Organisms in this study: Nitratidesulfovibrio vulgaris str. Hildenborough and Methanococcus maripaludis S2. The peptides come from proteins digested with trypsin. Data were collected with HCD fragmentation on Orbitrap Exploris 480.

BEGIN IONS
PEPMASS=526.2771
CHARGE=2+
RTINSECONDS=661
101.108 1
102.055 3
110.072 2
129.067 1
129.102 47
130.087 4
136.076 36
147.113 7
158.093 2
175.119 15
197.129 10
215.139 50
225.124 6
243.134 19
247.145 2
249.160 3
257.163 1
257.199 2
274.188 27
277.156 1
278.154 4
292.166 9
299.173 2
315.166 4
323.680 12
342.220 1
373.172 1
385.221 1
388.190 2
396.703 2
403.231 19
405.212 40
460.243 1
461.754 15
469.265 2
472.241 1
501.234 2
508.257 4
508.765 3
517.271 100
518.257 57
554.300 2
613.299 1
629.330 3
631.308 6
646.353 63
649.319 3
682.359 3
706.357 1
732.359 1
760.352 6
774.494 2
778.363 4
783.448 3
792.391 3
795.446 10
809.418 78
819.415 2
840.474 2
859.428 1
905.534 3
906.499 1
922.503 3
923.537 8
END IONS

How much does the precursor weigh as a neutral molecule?
The expression (m/z − 1.00728) × 2 evaluates to 1050.540 Da.

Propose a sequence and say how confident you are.
ELYKDEVR
Match probability: 0.99

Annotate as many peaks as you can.
101.11 -> imm(K), 102.06 -> a1, 136.08 -> imm(Y), 158.09 -> y1-NH3, 175.12 -> y1, 215.14 -> a2, 225.12 -> b2-H2O, 243.13 -> b2, 249.16 -> LY-CO internal, 257.16 -> y2-NH3, 274.19 -> y2, 277.16 -> LY internal, 292.17 -> YK internal, 315.17 -> y5-NH3^2, 323.68 -> y5^2, 373.17 -> KDE internal, 385.22 -> y3-H2O, 388.19 -> b3-H2O, 396.70 -> y6-NH3^2, 403.23 -> y3, 405.21 -> y6^2, 461.75 -> y7^2, 472.24 -> KDEV internal, 501.23 -> y4-NH3, 517.27 -> prec-H2O^2, 518.26 -> y4, 629.33 -> y5-NH3, 631.31 -> b5-H2O, 646.35 -> y5, 649.32 -> b5, 760.35 -> b6-H2O, 778.36 -> b6, 792.39 -> y6-NH3, 809.42 -> y6, 859.43 -> b7-H2O, 922.50 -> y7

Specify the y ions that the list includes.
y1, y2, y3, y4, y5, y6 and y7.

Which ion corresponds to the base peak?
m/z 517.271 is prec-H2O^2: the whole peptide after loss of water.